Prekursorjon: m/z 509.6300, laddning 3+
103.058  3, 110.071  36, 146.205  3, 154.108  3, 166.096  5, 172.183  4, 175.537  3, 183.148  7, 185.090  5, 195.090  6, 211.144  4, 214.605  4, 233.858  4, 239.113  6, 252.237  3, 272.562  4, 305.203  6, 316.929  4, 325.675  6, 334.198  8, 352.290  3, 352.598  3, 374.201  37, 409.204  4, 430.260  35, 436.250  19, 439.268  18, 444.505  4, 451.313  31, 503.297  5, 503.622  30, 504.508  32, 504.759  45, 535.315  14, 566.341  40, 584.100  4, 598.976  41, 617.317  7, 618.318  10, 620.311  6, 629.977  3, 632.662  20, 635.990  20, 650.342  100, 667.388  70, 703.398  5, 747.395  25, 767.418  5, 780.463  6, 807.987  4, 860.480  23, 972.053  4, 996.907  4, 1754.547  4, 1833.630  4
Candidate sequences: {"[iTRAQ8plex]-MVDPLTDK[iTRAQ8plex]": "confident, 99%"}
Mods: an iTRAQ 8-plex tag on the N-terminus and an iTRAQ 8-plex tag on K8; Cleavages seen: 7 of 7; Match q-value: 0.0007; Source protein: Uncharacterized protein (PHATRDRAFT_47667, B7G4H1); Position in protein: 256-263; Taxon: Phaeodactylum tricornutum
Marked peaks:
183.15 → PL-CO internal
211.14 → PL internal
334.20 → y3++
430.26 → y5-H2O++
436.25 → b1
439.27 → y5++
451.31 → y1
503.62 → parent-H2O+++
535.32 → b2
566.34 → y2
650.34 → b3
667.39 → y3
747.40 → b4
860.48 → b5

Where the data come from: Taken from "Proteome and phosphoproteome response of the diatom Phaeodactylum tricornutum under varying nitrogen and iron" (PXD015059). Biological source: Phaeodactylum tricornutum. Sample conditions: material: cells. Protein cleavage by trypsin. The data come from LTQ Orbitrap Velos.